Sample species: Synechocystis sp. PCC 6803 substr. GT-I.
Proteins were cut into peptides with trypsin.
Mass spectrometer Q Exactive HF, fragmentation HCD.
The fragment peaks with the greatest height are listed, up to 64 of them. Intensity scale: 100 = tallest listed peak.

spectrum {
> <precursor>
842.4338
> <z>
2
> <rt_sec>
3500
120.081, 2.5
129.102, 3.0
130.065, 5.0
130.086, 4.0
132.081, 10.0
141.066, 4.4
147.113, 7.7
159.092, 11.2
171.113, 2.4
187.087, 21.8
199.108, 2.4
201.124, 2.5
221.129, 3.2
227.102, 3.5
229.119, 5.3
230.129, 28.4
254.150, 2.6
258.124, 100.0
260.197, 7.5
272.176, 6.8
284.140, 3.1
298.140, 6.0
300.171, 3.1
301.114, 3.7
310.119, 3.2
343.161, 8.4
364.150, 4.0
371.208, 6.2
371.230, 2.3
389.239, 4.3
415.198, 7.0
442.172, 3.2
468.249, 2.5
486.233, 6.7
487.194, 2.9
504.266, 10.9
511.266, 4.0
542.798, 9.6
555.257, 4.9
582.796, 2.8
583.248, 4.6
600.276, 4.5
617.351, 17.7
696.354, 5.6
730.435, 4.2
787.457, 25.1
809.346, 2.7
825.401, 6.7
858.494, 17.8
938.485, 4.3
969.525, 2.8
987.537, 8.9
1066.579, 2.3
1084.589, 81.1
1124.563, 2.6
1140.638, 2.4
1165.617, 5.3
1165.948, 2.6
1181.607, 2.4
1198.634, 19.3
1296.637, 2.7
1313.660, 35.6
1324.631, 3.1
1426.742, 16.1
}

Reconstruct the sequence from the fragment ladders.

Precursor m/z 842.4338, charge 2+, neutral mass 1682.853 Da.

For the y series, read from the C-terminus and start from water plus a proton (19.018):
y1 147.113: +128.095 = K
y2 260.197: +113.084 = L/I
y3 389.239: +129.042 = E
y4 504.266: +115.027 = D
y5 617.351: +113.085 = L/I
y6 730.435: +113.084 = L/I
y7 787.457: +57.022 = G
y8 858.494: +71.037 = A
y9 987.537: +129.043 = E
y10 1084.589: +97.052 = P
y11 1198.634: +114.045 = N
y12 1313.660: +115.026 = D
y13 1426.742: +113.082 = L/I
The gap from the last y ion to the whole peptide (MH+) is 257.12, which corresponds to a gap that may be A + W, or E + K, or E + Q (this step gives no order)

b series, reading in from the N-terminus, initial value a proton (1.007):
b2 258.124: +257.117 = a gap that may be A + W, or E + Q (this step gives no order)
b3 371.208: +113.084 = L/I
b4 486.233: +115.025 = D
b5 600.276: +114.043 = N

Putting the steps together: [257.117]LDNPEAGLLDELK. This is not a full sequence. Any L could be I.

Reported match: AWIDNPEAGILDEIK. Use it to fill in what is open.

The gap of 257.117 is AW, calculated 257.116.
Whole peptide: calculated 1682.852 Da, measured 1682.853.

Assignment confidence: 99%
Identified fragments:
258.124,b2
1084.589,y10
1313.660,y12
230.129,a2
787.457,y7
1198.634,y11
858.494,y8
617.351,y5
1426.742,y13
159.092,imm. W
504.266,y4
542.798,y10^2
987.537,y9
343.161,internal IDN
147.113,y1
260.197,y2
415.198,internal WID
272.176,internal WI-CO
486.233,b4
371.208,b3
298.140,internal PEA
229.119,internal ID
583.248,b5-NH3
600.276,b5
389.239,y3
730.435,y6
130.086,y1-NH3
227.102,internal PE
300.171,internal WI
129.102,y1-H2O
969.525,y9-H2O
1296.637,y12-NH3
809.346,b7-NH3
468.249,internal PEAGI
201.124,internal ID-CO
199.108,internal PE-CO
1181.607,y11-NH3
171.113,internal GI
1066.579,y10-H2O
371.230,y3-H2O